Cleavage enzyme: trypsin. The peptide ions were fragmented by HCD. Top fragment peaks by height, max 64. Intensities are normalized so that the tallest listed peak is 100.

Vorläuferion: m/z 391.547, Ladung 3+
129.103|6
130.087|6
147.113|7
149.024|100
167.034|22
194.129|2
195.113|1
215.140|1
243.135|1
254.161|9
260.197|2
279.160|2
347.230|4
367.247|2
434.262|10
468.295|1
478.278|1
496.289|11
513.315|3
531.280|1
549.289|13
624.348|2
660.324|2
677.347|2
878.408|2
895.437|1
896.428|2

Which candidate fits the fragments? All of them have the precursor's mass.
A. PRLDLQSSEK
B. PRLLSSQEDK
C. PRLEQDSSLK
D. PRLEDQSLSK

Pick C, PRLEQDSSLK. Matched b and y ions stand at 3 for A, 3 for B, 10 for C and 7 for D.

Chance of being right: 0.99
Matched peaks: y1-18 (129.10); y1-17 (130.09); y1 (147.11); b2 (254.16); y2 (260.20); y3 (347.23); b3 (367.25); y4 (434.26); a4 (468.30); b4-18 (478.28); b4 (496.29); y5-18 (531.28); y5 (549.29); b5 (624.35); y6-17 (660.32); y6 (677.35); b8-18 (895.44)